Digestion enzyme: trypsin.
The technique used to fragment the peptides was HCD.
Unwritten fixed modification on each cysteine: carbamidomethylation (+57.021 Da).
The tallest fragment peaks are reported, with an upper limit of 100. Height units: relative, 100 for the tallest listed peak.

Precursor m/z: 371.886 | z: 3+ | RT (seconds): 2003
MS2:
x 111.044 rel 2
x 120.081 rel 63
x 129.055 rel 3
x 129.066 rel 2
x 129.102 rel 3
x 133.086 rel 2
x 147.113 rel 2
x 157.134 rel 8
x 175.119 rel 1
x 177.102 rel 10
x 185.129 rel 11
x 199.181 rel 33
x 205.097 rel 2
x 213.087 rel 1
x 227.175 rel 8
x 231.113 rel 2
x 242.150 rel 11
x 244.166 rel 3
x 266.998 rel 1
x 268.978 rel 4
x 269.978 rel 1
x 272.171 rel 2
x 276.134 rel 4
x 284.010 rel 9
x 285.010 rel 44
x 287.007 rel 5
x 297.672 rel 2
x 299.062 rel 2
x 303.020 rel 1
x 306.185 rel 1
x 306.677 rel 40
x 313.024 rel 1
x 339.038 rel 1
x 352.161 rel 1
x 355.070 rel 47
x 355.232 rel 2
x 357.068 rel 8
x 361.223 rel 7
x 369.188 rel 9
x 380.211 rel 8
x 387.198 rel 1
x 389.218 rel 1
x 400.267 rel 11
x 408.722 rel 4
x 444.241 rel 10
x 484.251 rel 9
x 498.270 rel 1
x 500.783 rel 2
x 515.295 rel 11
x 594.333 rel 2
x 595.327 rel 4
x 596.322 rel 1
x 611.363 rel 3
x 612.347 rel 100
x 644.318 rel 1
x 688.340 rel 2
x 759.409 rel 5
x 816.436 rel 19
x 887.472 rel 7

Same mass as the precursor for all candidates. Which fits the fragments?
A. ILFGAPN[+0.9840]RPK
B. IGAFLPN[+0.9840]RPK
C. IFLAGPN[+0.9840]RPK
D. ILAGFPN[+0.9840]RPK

D = ILAGFPN[+0.9840]RPK.

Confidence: very high, 99%
Fragment matches: imm F 120.081; int AG 129.066; y_1-H2O 129.102; y_1 147.113; int LA-CO 157.134; int GF-CO 177.102; int LA 185.129; a_2 199.181; int GF 205.097; int PN[+0.9840] 213.087; b_2 227.175; int LAG 242.150; y_2 244.166; int AGF 276.134; y_5 2+ 306.677; b_4 355.232; int PN[+0.9840]R 369.188; y_6 2+ 380.211; int LAGF 389.218; y_3 400.267; y_7 2+ 408.722; y_8 2+ 444.241; y_4-NH3 498.270; y_9 2+ 500.783; y_4 515.295; y_5 612.347; y_6 759.409; y_7 816.436; y_8 887.472